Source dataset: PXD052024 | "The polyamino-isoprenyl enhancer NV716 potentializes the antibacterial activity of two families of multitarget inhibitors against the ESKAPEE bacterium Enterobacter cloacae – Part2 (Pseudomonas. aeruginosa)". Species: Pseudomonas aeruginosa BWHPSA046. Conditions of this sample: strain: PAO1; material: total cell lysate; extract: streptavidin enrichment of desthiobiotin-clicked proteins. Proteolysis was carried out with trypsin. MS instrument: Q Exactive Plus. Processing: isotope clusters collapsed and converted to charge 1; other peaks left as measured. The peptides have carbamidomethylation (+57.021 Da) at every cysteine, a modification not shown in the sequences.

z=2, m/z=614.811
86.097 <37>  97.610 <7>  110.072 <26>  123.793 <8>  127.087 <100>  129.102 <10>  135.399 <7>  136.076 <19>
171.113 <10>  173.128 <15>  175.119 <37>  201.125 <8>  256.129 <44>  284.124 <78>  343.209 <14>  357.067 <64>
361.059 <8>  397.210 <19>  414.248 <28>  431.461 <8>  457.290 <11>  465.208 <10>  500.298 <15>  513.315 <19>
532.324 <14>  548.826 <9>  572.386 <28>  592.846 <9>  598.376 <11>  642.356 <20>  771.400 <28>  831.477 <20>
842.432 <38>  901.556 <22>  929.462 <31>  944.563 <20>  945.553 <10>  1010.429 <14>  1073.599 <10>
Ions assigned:
  175.119 y1 +R
  343.209 y3 +PA
  414.248 y4 +A
  513.315 y5 +V
  642.356 y6 +E
  771.400 y7 +E
  842.432 y8 +A
  929.462 y9 +S
  171.113 b2 +LG
  397.210 int. EVAP
  86.097 L/I immonium
Rank 1: LGESAEEVAPAR
How sure: firm, 99%
Theoretical neutral mass: 1227.6095 Da; Matched intensity: 32%; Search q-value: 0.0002; Precursor neutral mass: 1227.607 Da